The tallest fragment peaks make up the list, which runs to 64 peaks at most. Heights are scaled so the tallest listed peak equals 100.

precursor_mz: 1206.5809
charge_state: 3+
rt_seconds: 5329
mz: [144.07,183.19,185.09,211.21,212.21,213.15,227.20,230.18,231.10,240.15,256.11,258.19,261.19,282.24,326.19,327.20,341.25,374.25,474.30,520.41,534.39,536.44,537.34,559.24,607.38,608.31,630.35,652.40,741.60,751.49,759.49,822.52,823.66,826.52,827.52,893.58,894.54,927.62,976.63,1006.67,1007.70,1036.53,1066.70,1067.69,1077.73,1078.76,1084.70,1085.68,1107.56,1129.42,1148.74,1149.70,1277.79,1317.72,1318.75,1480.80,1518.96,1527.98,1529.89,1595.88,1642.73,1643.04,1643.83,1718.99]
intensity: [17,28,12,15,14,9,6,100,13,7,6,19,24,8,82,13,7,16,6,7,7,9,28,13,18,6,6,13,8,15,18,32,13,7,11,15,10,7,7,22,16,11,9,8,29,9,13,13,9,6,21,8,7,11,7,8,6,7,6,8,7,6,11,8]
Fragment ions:
- a2, 230.18
- b2-H2O, 240.15
- b2, 258.19
- y2, 261.19
- y3, 374.25
- y4-NH3, 520.41
- y4, 537.34
- y5, 652.40
- y6, 751.49
- y7, 822.52
- y7 isotope, 823.66
- y8, 893.58
- y8 isotope, 894.54
- y9, 1006.67
- y9 isotope, 1007.70
- b10-H2O, 1066.70
- y10, 1077.73
- y10 isotope, 1078.76
- b10, 1084.70
- y11, 1148.74
- y11 isotope, 1149.70
- y16, 1718.99
Proposed sequence: [Carbamidomethyl]-SIPLDPIAGYKEPAC[Carbamidomethyl]DDPDTEQAALAAVDYINK, probability 0.35 or none of these, probability 0.65

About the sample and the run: Enzymatic digestion was performed using trypsin. Fragmentation type: HCD. Fragment masses are of low resolution, good to about 0.5 m/z.